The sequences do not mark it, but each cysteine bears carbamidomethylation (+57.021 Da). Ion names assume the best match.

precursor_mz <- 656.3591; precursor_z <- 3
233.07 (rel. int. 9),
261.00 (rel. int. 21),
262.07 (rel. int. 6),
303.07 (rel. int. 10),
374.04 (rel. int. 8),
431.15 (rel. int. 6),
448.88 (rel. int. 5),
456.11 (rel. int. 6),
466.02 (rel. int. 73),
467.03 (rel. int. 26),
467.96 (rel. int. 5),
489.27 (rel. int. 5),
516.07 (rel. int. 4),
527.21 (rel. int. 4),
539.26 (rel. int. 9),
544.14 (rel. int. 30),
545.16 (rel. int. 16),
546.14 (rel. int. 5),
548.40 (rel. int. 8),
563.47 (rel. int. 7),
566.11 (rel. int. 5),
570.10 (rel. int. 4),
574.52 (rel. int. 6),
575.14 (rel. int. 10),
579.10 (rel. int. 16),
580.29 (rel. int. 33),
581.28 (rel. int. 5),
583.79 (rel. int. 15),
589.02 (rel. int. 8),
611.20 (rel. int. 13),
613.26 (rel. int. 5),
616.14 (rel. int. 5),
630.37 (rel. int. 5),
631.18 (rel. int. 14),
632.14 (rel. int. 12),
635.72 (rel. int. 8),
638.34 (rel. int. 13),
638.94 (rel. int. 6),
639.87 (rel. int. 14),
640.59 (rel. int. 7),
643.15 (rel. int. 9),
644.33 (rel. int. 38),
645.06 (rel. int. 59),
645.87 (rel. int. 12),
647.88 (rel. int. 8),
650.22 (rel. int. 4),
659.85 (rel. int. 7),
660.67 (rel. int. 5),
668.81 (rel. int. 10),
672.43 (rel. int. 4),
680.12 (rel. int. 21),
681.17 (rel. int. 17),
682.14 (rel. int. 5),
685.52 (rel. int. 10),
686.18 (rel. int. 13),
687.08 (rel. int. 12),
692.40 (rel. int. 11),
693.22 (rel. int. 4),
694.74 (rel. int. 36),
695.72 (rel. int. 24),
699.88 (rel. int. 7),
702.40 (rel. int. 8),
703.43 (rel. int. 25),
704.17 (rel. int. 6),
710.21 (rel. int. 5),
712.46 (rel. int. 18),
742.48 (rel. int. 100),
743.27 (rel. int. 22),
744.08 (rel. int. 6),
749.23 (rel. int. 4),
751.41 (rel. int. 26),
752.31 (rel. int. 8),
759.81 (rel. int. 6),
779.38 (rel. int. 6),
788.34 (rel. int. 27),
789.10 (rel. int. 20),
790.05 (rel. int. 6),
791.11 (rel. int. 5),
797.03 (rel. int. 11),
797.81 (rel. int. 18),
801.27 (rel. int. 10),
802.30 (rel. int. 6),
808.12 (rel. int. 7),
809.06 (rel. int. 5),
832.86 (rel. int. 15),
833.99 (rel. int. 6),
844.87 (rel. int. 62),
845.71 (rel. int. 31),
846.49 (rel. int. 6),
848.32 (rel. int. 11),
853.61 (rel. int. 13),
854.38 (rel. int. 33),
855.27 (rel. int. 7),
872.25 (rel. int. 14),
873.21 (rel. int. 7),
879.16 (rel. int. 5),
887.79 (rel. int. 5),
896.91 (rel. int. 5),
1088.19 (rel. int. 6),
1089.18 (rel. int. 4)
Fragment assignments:
- y2 +QR, 303.07
- y3 +Y, 466.02
- y4 +L, 579.10
- y5 +T, 680.12
- y10++, 583.79
- y12++ +GL, 668.81
- y13++ +S, 712.46
- y15++ +GL, 797.81
- b2 +LF, 261.00
- b3 +I, 374.04
- b4 +G, 431.15
- b5 +L, 544.14
- b6 +S, 631.18
- b8 +GL, 801.27
- b9 +A, 872.25
- b12++ +TDA, 580.29
- b13++ +Q, 644.33
- b14++ +T, 694.74
- b15++ +L, 751.41
- b16++ +Y, 832.86
- y9-H2O++, 539.26
- y15-H2O++, 788.34
- y16-H2O++, 844.87
- b15-H2O++, 742.48
- a2, 233.07
- y16++ or b9-H2O, 854.38
- y3 isotope, 467.03
- b8 isotope, 802.30
- b9 isotope, 873.21
First choice: LFIGLSGLATDAQTLYQR (confidence 0.99)
PTMs: none
Elemental formula: C89H143N23O27
Mass error: +1.6 ppm
Share of listed intensity explained: 52%
Backbone bonds with an ion: 12 of 17
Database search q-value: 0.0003
Observed mass: 1966.055 Da
Residues the ladder does not order: L1-F2, G7-L8, T10-A12, Q17-R18

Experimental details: Proteolytic enzyme: trypsin. Fragmentation | CID. Fragments were measured at unit resolution, so match them within 0.5 m/z.